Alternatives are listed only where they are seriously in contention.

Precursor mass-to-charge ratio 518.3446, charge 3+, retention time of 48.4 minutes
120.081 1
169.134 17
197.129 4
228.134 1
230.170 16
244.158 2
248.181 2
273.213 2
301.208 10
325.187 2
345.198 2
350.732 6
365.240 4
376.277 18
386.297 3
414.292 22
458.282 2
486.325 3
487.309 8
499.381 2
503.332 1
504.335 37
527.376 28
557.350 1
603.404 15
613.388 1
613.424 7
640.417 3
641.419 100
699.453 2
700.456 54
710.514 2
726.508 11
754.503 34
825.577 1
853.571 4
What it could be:
  [+229.1629]-ALLNLVPVQK[+229.1629] | almost certain, 99%
Modifications: a TMT 6/10/11-plex tag on the N-terminus and a TMT 6/10/11-plex tag on K10 | Monoisotopic mass: 1552.0118 Da | Bond coverage: 9 of 9 | Precursor neutral mass: 1552.012 Da | Stretches of unproven order: none
Annotation: 641.42: b_4; 700.46: y_4; 504.34: y_2; 754.50: b_5; 527.38: b_3; 414.29: b_2; 376.28: y_1; 169.13: internal VP-28; 230.17: whole tag; 603.40: y_3; 726.51: a_5; 301.21: b_1; 487.31: y_2-17; 613.42: a_4; 350.73: y_4(2+); 853.57: b_6; 197.13: internal VP; 386.30: a_2; 486.33: y_2-18; 273.21: a_1; 499.38: a_3; 325.19: internal PVQ; 244.16: y_2-17(2+); 228.13: internal LN; 825.58: a_6

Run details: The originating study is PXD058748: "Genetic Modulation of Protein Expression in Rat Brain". Sampled organism(s): Rattus norvegicus. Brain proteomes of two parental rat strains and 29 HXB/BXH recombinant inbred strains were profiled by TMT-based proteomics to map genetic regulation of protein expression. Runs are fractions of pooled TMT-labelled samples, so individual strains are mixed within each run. Proteins were proteolysed with trypsin. MS instrument: Orbitrap Fusion | fragmentation: HCD.